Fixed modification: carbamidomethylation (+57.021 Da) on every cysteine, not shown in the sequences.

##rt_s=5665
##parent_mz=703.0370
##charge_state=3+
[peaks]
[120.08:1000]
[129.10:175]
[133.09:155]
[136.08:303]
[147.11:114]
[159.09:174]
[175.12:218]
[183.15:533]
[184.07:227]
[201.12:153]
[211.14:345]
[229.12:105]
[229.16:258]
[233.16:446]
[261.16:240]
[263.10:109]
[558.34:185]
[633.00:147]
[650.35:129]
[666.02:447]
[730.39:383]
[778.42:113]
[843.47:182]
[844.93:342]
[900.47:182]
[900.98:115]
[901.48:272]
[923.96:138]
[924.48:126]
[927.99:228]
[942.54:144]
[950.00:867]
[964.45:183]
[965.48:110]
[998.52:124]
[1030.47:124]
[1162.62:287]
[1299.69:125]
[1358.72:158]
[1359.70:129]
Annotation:
* 120.08 = Imm-F
* 136.08 = Imm-Y
* 175.12 = y1
* 233.16 = a2
* 261.16 = b2
* 558.34 = y5
* 650.35 = y12++
* 730.39 = y7
* 843.47 = y8
* 942.54 = y9
* 1162.62 = y11
* 1299.69 = y12
* 1359.70 = b12-H2O
Ranked matches: {"IFAEYLAHGYVIGDAALQR": "90%"}
Modified residues: none | Error: -0.3 ppm | Bonds covered: 8 of 18 | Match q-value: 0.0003 | Source protein: Protein vip1 (vip1, A0ABP0D157) | Observed mass: 2106.089 Da | Order not shown by the fragments: I1-F2, A3-A7, G9-Y10, G13-D14, A15-Q18

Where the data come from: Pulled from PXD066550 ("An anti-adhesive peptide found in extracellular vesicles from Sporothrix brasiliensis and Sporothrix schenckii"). The sample was obtained from Sporothrix sp. The peptides come from proteins digested with trypsin. Data were collected with HCD fragmentation on Orbitrap Exploris 480.